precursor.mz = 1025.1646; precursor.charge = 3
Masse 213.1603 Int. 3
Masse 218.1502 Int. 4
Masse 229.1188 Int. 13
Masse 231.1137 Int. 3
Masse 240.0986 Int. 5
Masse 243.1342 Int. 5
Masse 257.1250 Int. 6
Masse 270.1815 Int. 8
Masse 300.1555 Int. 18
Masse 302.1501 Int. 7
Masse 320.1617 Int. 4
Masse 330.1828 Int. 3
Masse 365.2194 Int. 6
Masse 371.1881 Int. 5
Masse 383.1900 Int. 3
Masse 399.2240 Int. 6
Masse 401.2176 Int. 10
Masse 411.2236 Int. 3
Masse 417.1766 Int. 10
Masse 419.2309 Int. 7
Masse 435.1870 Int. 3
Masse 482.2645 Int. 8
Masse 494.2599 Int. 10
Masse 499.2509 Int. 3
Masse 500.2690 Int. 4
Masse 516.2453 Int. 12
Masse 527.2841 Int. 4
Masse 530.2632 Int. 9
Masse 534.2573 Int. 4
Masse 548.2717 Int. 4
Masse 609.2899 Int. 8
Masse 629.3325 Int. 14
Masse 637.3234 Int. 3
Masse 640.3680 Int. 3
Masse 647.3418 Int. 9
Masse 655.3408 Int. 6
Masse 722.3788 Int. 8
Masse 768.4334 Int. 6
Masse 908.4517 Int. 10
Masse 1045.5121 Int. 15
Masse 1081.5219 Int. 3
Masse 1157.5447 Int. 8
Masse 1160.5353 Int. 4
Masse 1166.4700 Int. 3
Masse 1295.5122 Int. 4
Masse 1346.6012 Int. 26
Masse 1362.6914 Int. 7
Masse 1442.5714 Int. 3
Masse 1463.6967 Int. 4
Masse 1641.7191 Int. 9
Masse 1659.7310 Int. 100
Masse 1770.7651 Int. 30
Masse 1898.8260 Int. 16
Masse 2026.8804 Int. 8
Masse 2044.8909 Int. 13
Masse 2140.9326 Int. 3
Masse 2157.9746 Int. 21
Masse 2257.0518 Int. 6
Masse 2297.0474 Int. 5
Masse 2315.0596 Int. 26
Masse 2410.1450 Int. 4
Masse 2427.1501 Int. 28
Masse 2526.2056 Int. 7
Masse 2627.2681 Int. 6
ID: LDAFTVIGVLEQQPTDGEDHWLDEFAK (99%)
Modifications: none; Elemental formula: C139H205N33O46; Matched intensity: 76%; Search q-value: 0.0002; Protein match: BTB domain-containing protein (SMACR_07310, A0A8S8ZHR1); Location: 197-223; Taxon: Sordaria macrospora
Fragment assignments:
int. VI	213.16
y2	218.15
b2	229.12
int. LE	243.13
int. QQ	257.13
int. VIG	270.18
b3	300.16
int. AFT-18	302.15
int. AFT	320.16
y3	365.22
int. GVLE	399.22
int. AFTV	419.23
int. DAFT	435.19
y4	494.26
int. LEQQ	499.25
b5-18	530.26
b5	548.27
y5	609.29
b6-18	629.33
b6	647.34
y6	722.38
y7	908.45
y8	1045.51
y20^2	1157.54
y9	1160.54
y11	1346.60
y14-18	1641.72
y14	1659.73
y15-17	1770.77
y16-17	1898.83
y17-18	2026.88
y17	2044.89
y18-17	2140.93
y18	2157.97
y19	2257.05
y20-17	2297.05
y21	2427.15
y22	2526.21
y23	2627.27

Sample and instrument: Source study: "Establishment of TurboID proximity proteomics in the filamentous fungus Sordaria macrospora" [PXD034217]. The sample was sourced from Sordaria macrospora. Sample conditions: material: mycelium; medium: Sordaria Westergaard's medium with 50 nM biotin and 40 mg/L arginine; time: 4 days growth; treatment: biotin boost 10 µM, 30 min; extract: biotin affinity purification (Strep-Tactin). Protease used: trypsin. Analysis was carried out on Q Exactive HF. Note that fragments of known charge are reported as if singly charged.